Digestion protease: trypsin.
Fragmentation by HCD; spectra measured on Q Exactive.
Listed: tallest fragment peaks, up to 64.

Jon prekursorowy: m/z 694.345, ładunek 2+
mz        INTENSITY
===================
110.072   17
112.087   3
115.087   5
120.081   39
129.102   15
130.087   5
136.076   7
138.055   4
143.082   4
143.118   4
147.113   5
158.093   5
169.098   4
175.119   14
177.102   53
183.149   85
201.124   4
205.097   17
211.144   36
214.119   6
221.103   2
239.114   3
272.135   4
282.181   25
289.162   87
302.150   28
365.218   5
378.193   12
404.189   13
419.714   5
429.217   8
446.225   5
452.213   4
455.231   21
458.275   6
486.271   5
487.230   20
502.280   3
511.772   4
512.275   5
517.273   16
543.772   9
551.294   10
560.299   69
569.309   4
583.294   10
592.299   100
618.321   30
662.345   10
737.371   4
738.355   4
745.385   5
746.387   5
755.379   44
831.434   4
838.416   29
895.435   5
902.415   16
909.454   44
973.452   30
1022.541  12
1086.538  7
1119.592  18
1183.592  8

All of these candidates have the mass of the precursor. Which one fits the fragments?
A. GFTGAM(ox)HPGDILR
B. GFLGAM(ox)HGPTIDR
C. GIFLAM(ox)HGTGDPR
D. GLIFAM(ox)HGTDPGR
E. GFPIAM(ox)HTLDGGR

Pick E, GFPIAM(ox)HTLDGGR. Series b and y, matched ions: 4 for A, 4 for B, 1 for C, 1 for D and 17 for E.

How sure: 0.99
Fragment assignments: 110.072: immonium H, 112.087: immonium R-NH3, 120.081: immonium F, 158.093: y1-NH3, 175.119: y1, 177.102: a2, 183.149: internal-PI-CO, 205.097: b2, 211.144: internal-PI, 221.103: internal-HT-H2O, 239.114: internal-HT, 272.135: y3-NH3, 282.181: internal-PIA, 289.162: y3, 302.150: b3, 378.193: y7²⁺, 404.189: y4, 429.217: internal-PIAM(ox), 455.231: y9-CH4SO²⁺, 458.275: a5, 486.271: b5, 487.230: y9²⁺, 511.772: y10-CH4SO²⁺, 512.275: y10-CH4SO²⁺+i, 517.273: y5, 543.772: y10²⁺, 560.299: y11-CH4SO²⁺, 569.309: b6-CH4SO, 583.294: y11-H2O²⁺, 592.299: y11²⁺, 618.321: y6, 662.345: precursor-CH4SO²⁺, 737.371: y7-H2O, 738.355: y7-NH3, 755.379: y7, 838.416: y8-CH4SO, 902.415: y8, 909.454: y9-CH4SO, 973.452: y9, 1022.541: y10-CH4SO, 1086.538: y10, 1119.592: y11-CH4SO, 1183.592: y11